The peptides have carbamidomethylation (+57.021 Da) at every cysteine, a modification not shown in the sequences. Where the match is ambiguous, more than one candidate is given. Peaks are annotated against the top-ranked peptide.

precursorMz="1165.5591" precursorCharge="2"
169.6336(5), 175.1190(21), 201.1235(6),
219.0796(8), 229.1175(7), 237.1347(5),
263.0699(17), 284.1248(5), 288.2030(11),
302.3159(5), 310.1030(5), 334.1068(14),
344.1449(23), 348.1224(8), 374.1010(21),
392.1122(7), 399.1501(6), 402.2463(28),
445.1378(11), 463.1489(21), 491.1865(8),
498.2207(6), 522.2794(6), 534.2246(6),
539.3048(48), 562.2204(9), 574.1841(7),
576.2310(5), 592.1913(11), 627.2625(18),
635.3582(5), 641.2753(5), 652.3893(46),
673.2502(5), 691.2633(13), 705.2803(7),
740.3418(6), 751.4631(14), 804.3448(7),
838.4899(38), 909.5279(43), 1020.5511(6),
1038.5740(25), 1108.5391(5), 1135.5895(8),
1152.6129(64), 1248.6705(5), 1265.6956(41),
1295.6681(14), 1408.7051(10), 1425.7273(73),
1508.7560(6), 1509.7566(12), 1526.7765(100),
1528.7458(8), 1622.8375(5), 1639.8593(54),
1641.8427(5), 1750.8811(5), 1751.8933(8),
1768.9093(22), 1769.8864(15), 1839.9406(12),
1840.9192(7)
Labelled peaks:
y1: 175.12
y2: 288.20
y3: 402.25
y4: 539.30
y5: 652.39
y6: 751.46
y7: 838.49
y8: 909.53
y9: 1038.57
y10: 1152.61
y11: 1265.70
y12: 1425.73
y13: 1526.78
y14: 1639.86
y15: 1768.91
y16: 1839.94
b2: 229.12
b3: 344.14
b5: 562.22
b6: 691.26
b7: 804.34
y4-NH3: 522.28
y5-NH3: 635.36
y9-H2O: 1020.55
y10-NH3: 1135.59
y11-NH3: 1248.67
y12-NH3: 1408.71
y13-H2O: 1508.76
y13-NH3: 1509.76
y14-NH3: 1622.84
y15-H2O: 1750.88
b5-CH4SO: 498.22
b6-CH4SO: 627.26
b6-H2O: 673.25
b7-CH4SO: 740.34
a2: 201.12
a5: 534.22
int M[Oxidation]A: 219.08
int DM[Oxidation]: 263.07
int DM[Oxidation]A: 334.11
int M[Oxidation]AE: 348.12
int EDM[Oxidation]-H2O: 374.10
int EDM[Oxidation]: 392.11
int EDM[Oxidation]A: 463.15
y15-H2O iso1: 1751.89
ID: VEDM[Oxidation]AELTCLNEASVLHNLR (almost certain)
Modifications: oxidation on M4; Formula: C96H160N28O35S2; Calculated monoisotopic mass: 2329.1042 Da; Precursor error: -0.3 ppm; Share of listed intensity explained: 87%; Backbone bonds with an ion: 18 of 19; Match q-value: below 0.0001; Source protein: Myosin-11 (Myh11, O08638); Measured neutral mass: 2329.104 Da; Order taken from the database: V1-E2

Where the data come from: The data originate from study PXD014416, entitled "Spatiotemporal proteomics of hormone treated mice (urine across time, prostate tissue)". The origin of the sample is Mus musculus. Conditions of this sample: material: prostate; treatment: untreated; time: 8 weeks. The proteins underwent trypsin digestion. Peptides were fragmented with HCD and the spectra were recorded on Q Exactive.